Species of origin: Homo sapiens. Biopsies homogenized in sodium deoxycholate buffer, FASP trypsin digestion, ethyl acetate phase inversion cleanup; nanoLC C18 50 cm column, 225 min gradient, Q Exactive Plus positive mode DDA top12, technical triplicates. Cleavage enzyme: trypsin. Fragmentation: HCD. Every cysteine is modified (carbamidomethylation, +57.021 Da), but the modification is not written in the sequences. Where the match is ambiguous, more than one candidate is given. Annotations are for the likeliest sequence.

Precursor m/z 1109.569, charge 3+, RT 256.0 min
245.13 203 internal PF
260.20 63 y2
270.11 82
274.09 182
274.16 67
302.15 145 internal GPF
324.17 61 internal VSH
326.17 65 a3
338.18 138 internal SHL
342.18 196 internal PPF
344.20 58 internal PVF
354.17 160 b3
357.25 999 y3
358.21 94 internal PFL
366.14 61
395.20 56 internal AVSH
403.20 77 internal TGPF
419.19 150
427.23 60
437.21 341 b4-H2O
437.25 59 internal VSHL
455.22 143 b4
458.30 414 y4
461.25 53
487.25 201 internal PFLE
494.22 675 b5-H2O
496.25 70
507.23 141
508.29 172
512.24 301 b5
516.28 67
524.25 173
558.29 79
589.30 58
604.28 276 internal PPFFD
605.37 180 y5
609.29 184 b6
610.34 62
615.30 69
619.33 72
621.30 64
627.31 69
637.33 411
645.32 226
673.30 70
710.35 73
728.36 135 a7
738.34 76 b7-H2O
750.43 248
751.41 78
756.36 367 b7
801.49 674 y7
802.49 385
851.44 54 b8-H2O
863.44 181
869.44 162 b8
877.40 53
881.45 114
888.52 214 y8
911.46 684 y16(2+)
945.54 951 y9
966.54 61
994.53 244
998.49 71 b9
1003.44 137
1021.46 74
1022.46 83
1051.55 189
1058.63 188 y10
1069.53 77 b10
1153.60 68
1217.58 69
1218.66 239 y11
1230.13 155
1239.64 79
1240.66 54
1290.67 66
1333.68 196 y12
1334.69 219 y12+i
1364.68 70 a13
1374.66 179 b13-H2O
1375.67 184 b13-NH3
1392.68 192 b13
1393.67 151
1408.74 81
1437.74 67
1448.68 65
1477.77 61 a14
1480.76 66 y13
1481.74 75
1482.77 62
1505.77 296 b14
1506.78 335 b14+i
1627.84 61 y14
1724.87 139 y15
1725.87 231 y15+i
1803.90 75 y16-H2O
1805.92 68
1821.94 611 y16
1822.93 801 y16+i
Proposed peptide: [Gln->pyro-Glu]-QIETGPFLEAVSHLPPFFDCLGSPVFTPIK
Confidence: 0.99
Modifications: cyclisation to pyroglutamate on the N-terminus
Formula: C158H232N34O43S
Share of listed intensity explained: 70%
Backbone bonds with an ion: 23 of 29
Organism: Homo sapiens
Neutral mass: 3325.685 Da
Residues whose order the peaks leave open: Q1-E3, V11-H13, P24-V25, I29-K30